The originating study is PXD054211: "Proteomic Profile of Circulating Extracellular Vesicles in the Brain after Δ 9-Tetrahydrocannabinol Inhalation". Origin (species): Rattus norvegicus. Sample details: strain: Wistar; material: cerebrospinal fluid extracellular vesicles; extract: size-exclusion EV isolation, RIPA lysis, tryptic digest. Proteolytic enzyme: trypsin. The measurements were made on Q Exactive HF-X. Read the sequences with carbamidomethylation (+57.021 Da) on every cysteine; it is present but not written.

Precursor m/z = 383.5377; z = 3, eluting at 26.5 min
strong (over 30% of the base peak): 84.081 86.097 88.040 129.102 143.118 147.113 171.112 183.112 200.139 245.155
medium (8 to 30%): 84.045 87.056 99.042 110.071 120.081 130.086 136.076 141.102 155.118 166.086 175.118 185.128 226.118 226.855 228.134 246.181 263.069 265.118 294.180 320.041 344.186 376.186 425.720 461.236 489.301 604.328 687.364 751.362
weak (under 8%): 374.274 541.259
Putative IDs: {"NLAVM[Oxidation]DDKVK": 0.99}
Molecular formula: C48H85N13O17S
Precursor error: +0.5 ppm
Backbone bonds with an ion: 8 of 9
Source protein: Spectrin alpha chain, erythrocytic 1 (Spta1, D4A678)
Location: 310-319
Organism: Rattus norvegicus
Observed mass: 1147.591 Da
Residues the ladder does not order: N1-L2
Peak annotations:
m/z 200.139: a2+
m/z 86.097: imm. L/I
m/z 129.102: y1-H2O+
m/z 143.118: int. AV-CO
m/z 84.081: imm. K-NH3
m/z 147.113: y1+
m/z 245.155: y4++
m/z 171.112: int. AV
m/z 88.040: imm. D
m/z 87.056: a1+
m/z 130.086: y1-NH3+
m/z 751.362: y6+
m/z 425.720: y7++
m/z 687.364: y6-CH4SO+
m/z 228.134: b2+
m/z 246.181: y2+
m/z 604.328: y5+
m/z 461.236: y8++
m/z 376.186: y6++
m/z 489.301: y4+
m/z 344.186: y6-CH4SO++
m/z 185.128: int. LA
m/z 263.069: int. M[Oxidation]D
m/z 374.274: y3+